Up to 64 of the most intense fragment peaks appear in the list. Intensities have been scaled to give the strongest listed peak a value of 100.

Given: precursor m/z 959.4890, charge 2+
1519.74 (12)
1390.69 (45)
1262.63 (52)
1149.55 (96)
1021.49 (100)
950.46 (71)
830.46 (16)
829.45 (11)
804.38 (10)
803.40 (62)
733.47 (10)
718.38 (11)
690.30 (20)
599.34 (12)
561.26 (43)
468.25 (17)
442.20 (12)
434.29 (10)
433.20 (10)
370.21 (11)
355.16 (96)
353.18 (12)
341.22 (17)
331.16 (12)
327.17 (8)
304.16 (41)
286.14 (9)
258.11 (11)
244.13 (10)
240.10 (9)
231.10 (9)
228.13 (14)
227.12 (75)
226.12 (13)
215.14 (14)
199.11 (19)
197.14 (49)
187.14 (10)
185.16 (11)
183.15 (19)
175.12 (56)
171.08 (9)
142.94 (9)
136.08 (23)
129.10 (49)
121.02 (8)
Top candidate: ITSPEQLQAFLEQEER
Probability correct: 0.99
Also possible: none in contention
Modifications: none
Elemental formula: C83H132N22O30
Calculated mass: 1916.9480 Da
Precursor mass error: +8.1 ppm
Matched intensity: 63%
Bond coverage: 13 of 15
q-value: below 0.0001
Organism: Pyrococcus furiosus
Order not fixed by the main ion series: I1-T2, S3-P4
Peak assignments: 175.12 y1, 187.14 a2, 215.14 b2, 240.10 internal-EQ-H2O, 258.11 internal-EQ, 304.16 y2, 355.16 internal-PEQ, 370.21 internal-QLQ, 433.20 y3, 442.20 internal-SPEQ, 468.25 internal-PEQL, 561.26 y4, 690.30 y5, 803.40 y6, 950.46 y7, 1021.49 y8, 1149.55 y9, 1262.63 y10, 1390.69 y11, 1519.74 y12

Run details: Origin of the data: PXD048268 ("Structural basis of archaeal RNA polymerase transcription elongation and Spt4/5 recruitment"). The sample is from Pyrococcus furiosus. Conditions of this sample: material: His-tag affinity eluate from cell lysate; genotype: His-tagged rpoD (RNA polymerase subunit D); treatment: pulldown bait: His-tagged RNA polymerase; time: 12 hours growth; medium: half-strength SME with yeast extract, peptone, pyruvate; setting: 95 °C, anaerobic. Proteolytic enzyme: trypsin. Which instrument? Q Exactive HF.